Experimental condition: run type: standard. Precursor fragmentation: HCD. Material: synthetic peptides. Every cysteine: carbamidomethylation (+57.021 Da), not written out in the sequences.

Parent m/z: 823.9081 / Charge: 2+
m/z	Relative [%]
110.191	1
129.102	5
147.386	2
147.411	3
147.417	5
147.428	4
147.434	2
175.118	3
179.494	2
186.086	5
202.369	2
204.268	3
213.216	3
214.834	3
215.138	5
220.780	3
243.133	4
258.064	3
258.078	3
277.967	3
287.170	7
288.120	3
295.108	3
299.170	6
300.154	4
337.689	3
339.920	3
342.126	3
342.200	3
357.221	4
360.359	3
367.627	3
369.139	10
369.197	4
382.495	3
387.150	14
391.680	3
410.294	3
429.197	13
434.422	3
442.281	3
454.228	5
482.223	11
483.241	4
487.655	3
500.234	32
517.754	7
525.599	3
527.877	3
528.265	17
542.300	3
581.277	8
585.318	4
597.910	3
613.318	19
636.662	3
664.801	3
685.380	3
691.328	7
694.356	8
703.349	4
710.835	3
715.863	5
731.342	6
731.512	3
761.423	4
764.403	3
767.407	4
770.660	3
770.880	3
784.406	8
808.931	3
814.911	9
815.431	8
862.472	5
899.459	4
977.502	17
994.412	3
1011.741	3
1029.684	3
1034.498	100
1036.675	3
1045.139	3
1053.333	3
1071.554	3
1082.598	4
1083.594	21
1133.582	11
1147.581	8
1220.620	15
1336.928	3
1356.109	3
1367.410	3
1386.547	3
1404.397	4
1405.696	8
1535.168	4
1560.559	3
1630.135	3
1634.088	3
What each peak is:
y1 175.12
y3 369.20
y5 581.28
y6 694.36
y9 1034.50
y9(2+) 517.75
y10 1147.58
b3 387.15
b4 500.23
b5 613.32
b3-H2O 369.14
b4-H2O 482.22
a5 585.32
precursor-H2O(2+) 814.91
int(IPQD) 454.23
Best match: EEQLIPQDIPDGHR - near certain, 99%
Molecular formula: C70H111N21O25
Calculated mass: 1645.8060 Da
Precursor mass error: -2.6 ppm
Matched intensity: 38%
Cleavages seen: 7 of 13
Order not fixed by the main ion series: E1-Q3, P6-D8, P10-D11, G12-H13